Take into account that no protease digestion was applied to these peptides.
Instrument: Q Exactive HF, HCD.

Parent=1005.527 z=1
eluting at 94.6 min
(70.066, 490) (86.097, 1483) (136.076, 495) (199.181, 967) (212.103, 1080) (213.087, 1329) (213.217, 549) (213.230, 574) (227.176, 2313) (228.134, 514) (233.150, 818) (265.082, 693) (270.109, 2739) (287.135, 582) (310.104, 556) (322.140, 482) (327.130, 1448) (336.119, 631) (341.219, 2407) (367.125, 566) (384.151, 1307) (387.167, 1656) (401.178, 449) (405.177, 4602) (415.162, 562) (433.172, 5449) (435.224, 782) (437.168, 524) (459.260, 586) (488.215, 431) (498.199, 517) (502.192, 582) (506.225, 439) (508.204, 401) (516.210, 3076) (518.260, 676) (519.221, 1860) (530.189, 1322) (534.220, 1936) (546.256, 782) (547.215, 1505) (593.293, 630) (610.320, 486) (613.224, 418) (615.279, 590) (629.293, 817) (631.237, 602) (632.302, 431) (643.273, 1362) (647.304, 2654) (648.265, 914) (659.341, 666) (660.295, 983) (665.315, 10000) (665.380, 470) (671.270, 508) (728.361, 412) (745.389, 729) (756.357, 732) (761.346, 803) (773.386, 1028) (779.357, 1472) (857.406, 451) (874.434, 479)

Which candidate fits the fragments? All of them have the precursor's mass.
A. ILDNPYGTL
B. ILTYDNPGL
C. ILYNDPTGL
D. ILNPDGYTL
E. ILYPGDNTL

D fits best.

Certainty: 0.99
Annotated peaks: 233.150 -> y2, 665.315 -> y6, 779.357 -> y7, 227.176 -> b2, 341.219 -> b3, 610.320 -> b6, 773.386 -> b7, 874.434 -> b8, 435.224 -> y4-18, 647.304 -> y6-18, 761.346 -> y7-18, 593.293 -> b6-17, 756.357 -> b7-17, 857.406 -> b8-17, 199.181 -> a2, 745.389 -> a7, 270.109 -> PDG internal, 322.140 -> GYT internal, 327.130 -> NPD internal, 336.119 -> DGY internal, 384.151 -> NPDG internal, 433.172 -> PDGY internal, 437.168 -> DGYT internal, 534.220 -> PDGYT internal, 70.066 -> imm P, 86.097 -> imm L/I, 136.076 -> imm Y